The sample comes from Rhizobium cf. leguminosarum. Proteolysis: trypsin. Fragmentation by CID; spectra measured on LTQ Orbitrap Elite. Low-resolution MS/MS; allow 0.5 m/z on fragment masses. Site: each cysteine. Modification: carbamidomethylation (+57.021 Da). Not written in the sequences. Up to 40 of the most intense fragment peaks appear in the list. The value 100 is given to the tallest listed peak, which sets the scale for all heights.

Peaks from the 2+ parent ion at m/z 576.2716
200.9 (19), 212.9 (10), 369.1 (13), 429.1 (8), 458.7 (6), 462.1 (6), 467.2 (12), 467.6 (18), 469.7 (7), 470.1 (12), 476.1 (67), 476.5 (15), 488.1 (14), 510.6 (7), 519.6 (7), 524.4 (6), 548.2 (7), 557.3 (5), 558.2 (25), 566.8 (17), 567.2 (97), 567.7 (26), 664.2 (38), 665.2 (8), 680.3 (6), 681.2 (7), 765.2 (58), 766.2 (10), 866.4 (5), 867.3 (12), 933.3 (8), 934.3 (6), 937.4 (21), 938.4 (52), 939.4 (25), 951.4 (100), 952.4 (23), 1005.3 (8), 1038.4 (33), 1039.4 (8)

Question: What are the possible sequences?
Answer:
- ISWTSDWEK - 99%

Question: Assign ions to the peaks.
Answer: {"b2": 200.9, "b3-H2O": 369.1, "y3": 462.1, "y7-H2O^2+": 467.2, "b4-H2O": 470.1, "y7^2+": 476.1, "b4": 488.1, "y8-H2O^2+": 510.6, "y8^2+": 519.6, "precursor-H2O^2+": 567.2, "y5": 664.2, "y5 isotope": 665.2, "y6": 765.2, "y6 isotope": 766.2, "y7-H2O": 933.3, "y7": 951.4, "y7 isotope": 952.4, "b8": 1005.3, "y8": 1038.4, "y8 isotope": 1039.4}

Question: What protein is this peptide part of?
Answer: Bifunctional protein PutA (putA, A0A179BVL6, Rhizobium leguminosarum), residues 1151 to 1159 (shared; other genes: 4).

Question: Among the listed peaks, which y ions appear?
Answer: y3, y5, y6, y7 and y8.